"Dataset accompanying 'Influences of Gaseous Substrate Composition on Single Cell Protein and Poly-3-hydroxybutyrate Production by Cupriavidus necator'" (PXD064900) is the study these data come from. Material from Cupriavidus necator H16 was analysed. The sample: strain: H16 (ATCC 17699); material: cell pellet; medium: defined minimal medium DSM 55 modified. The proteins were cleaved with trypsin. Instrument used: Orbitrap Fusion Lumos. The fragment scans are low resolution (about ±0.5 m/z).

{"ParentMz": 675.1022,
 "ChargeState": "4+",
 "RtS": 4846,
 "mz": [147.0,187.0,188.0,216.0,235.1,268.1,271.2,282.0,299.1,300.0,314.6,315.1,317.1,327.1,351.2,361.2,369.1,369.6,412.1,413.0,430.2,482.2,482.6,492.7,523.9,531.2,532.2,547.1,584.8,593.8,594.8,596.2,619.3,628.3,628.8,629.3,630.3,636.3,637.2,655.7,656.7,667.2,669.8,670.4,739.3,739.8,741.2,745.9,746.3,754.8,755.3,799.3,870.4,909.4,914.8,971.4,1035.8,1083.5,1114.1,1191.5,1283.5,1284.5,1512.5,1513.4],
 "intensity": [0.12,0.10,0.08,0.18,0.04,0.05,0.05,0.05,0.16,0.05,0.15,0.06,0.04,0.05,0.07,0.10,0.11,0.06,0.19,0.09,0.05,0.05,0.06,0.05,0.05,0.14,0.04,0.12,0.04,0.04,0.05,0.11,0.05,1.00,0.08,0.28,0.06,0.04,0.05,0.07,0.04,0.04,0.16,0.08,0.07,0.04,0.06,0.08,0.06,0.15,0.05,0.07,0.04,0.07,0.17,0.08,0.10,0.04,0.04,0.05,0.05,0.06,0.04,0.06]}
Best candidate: NTTIPTKHAQVFSTADDNQPAVTIK
P(correct): 0.99
Competing matches: -
Molecular formula: C117H189N33O40
Precursor error: +1.0 ppm
Observed mass: 2696.380 Da
Peak labels: 147.0 y1, 361.2 y3, 531.2 y5, 870.4 y8, 216.0 b2, 317.1 b3, 430.2 b4, 547.1 b10++, 596.2 b11++, 669.8 b12++, 914.8 b17++, 1083.5 y10-NH3, 299.1 b3-H2O, 412.1 b4-H2O, 754.8 b14-H2O++, 314.6 y6++ or b6++, 628.3 y6 or b6, 971.4 y18++ or b18++, 1035.8 y19++ or b19++, 532.2 y5 iso1